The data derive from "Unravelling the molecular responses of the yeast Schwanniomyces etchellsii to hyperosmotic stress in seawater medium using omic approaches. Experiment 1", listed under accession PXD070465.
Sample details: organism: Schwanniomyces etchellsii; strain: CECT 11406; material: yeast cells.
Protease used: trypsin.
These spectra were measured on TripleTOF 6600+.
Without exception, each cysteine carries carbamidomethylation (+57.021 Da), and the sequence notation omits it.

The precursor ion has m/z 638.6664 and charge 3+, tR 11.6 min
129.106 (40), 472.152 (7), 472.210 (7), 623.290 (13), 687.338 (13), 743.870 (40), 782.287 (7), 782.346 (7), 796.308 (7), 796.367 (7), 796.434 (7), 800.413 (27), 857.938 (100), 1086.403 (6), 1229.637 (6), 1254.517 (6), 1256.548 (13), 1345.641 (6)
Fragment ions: 687.338 (y10^2), 743.870 (y11^2), 800.413 (y12^2), 857.938 (y13^2)
Best match: AKDLLYHNLEREEQR
Match confidence: good, 90%
Modified residues: none | Elemental formula: C82H132N26O27 | Theoretical neutral mass: 1912.9755 Da | Error: +1.0 ppm | Share of listed intensity explained: 57% | Bond coverage: 4 of 14 | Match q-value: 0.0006 | Neutral mass: 1912.977 Da | Residues the ladder does not order: A1-K2, Y6-R15